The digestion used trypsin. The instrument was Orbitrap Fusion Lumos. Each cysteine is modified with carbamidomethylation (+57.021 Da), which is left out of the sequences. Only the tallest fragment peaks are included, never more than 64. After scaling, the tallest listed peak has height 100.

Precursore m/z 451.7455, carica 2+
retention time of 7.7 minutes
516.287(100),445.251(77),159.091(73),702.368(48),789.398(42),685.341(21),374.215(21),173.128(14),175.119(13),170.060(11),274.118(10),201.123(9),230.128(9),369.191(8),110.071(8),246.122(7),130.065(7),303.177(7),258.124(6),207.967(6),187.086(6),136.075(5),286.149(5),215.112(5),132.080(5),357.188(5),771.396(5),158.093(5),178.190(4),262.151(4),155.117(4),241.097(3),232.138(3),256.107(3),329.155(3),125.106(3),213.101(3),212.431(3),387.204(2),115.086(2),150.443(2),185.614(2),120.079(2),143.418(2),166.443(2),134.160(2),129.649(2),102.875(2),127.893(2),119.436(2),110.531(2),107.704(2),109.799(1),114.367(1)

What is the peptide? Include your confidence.
LSWAAAAGR
Est. probability: 99%

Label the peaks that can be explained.
y1-NH3: 158.093
immonium W: 159.091
a2: 173.128
y1: 175.119
b2: 201.123
y2-NH3: 215.112
internal WA-CO: 230.128
y2: 232.138
internal SW-CO: 246.122
internal SW-H2O: 256.107
internal WA: 258.124
internal SW: 274.118
y3-NH3: 286.149
y3: 303.177
y4-NH3: 357.188
b3-H2O: 369.191
y4: 374.215
b3: 387.204
y5: 445.251
y6: 516.287
y7-NH3: 685.341
y7: 702.368
y8-H2O: 771.396
y8: 789.398